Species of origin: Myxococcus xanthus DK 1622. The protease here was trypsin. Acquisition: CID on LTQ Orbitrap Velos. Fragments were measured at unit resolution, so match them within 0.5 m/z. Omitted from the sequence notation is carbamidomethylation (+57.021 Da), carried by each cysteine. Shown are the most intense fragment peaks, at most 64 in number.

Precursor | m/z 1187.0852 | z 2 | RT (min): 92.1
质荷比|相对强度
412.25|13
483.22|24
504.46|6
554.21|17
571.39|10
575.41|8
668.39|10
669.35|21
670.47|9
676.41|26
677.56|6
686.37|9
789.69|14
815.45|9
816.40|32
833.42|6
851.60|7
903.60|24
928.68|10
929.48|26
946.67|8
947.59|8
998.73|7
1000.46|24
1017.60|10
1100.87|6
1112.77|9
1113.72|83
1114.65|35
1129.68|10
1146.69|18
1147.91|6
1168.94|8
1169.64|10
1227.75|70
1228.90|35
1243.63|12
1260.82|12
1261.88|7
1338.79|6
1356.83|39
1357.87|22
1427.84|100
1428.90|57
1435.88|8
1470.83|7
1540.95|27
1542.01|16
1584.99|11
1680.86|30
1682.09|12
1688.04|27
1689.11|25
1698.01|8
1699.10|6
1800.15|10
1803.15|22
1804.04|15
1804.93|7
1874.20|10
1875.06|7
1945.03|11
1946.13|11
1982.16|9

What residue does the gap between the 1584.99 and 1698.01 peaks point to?
Observed difference: 113.02. Matching residue: leucine or isoleucine (L/I). Residue mass: 113.08.

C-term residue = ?
The residue is lysine (K).

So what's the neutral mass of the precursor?
(m/z − 1.00728) × 2 = 2372.156 Da.

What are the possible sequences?
- QGQDAADFLAENPLNLTAEEVK	firm, 99%

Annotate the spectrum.
mz,ion
504.46,y4
575.41,y5
676.41,y6
789.69,y7
903.60,y8
1113.72,y10
1227.75,y11
1356.83,y12
1427.84,y13
1540.95,y14
1688.04,y15
1803.15,y16
1874.20,y17
1945.03,y18
571.39,b6
686.37,b7
833.42,b8
946.67,b9
1017.60,b10
1146.69,b11
1470.83,b14
1584.99,b15
1698.01,b16
998.73,y9-H2O
1338.79,y12-H2O
412.25,b4-NH3
483.22,b5-NH3
554.21,b6-NH3
668.39,b7-H2O
669.35,b7-NH3
815.45,b8-H2O
816.40,b8-NH3
929.48,b9-NH3
1000.46,b10-NH3
1129.68,b11-NH3
1243.63,b12-NH3
1680.86,b16-NH3
928.68,b9-H2O or y17-H2O²⁺
670.47,b7-NH3 iso1
677.56,y6 iso1
1114.65,y10 iso1
1228.90,y11 iso1
1357.87,y12 iso1
1428.90,y13 iso1
1542.01,y14 iso1
1689.11,y15 iso1
1699.10,b16 iso1
1804.04,y16 iso1
1875.06,y17 iso1
1946.13,y18 iso1